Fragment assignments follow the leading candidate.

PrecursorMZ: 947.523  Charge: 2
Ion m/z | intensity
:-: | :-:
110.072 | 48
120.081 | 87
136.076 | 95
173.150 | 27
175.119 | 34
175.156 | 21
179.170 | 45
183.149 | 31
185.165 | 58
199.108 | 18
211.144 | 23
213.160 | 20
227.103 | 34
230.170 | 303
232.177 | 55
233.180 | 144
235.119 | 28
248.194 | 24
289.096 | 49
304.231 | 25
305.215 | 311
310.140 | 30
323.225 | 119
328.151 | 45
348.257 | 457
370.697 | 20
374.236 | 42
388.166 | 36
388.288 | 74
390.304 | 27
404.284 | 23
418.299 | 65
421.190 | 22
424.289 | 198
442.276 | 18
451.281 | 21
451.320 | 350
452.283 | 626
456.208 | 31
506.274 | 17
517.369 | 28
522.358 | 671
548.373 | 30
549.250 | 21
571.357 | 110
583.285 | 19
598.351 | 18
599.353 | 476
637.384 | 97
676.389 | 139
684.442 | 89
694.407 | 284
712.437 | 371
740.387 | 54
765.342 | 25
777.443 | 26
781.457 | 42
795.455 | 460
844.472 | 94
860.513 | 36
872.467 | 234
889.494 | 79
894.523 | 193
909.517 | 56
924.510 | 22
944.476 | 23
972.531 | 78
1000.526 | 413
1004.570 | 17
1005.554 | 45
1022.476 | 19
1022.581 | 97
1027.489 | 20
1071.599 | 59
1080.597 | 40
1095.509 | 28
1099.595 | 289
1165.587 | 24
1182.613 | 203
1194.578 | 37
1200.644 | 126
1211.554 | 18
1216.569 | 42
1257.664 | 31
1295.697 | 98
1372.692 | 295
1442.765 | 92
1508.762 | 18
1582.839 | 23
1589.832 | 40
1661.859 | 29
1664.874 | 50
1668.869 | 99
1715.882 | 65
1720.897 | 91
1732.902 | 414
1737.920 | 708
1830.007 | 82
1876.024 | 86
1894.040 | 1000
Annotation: 120.081 is immonium F, 289.096 is internal C(cam)Q, 305.215 is whole tag, 388.166 is internal C(cam)QV, 421.190 is internal FLC(cam), 424.289 is a1, 451.320 is y1, 452.283 is b1, 522.358 is y2, 549.250 is internal FLC(cam)Q, 571.357 is a2, 599.353 is b2, 637.384 is y3, 676.389 is y4-H2O, 684.442 is a3, 694.407 is y4, 712.437 is b3, 777.443 is y5-H2O, 795.455 is y5, 844.472 is a4, 872.467 is b4, 894.523 is y6, 972.531 is a5, 1000.526 is b5, 1004.570 is y7-H2O, 1005.554 is y7-NH3, 1022.581 is y7, 1071.599 is a6, 1099.595 is b6, 1165.587 is y8-NH3, 1182.613 is y8, 1200.644 is b7, 1257.664 is b8, 1295.697 is y9, 1372.692 is b9, 1442.765 is y10, 1894.040 is p
Putative peptide: (tmtpro)-FFLC(cam)QVTGDAK(tmtpro) [99%]
Formula: C74[13C]14H138N16[15N]4O23S; Calculated mass: 1893.0316 Da; Share of listed intensity explained: 64%; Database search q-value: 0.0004; Protein: Neural cell adhesion molecule 1 (NCAM1, A0A9F5MQT0); Position in protein: 36-46; Observed mass: 1893.031 Da; Order not fixed by the main ion series: none

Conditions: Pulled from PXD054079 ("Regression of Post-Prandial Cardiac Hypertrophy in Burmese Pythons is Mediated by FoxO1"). Derived from Python bivittatus. Sample conditions: material: heart ventricle tissue; mixed: pooled feeding timepoints (TMT multiplex). The sample was digested using trypsin. MS/MS acquired on Q Exactive HF-X. The software merged each recognised isotope cluster into one peak at charge 1.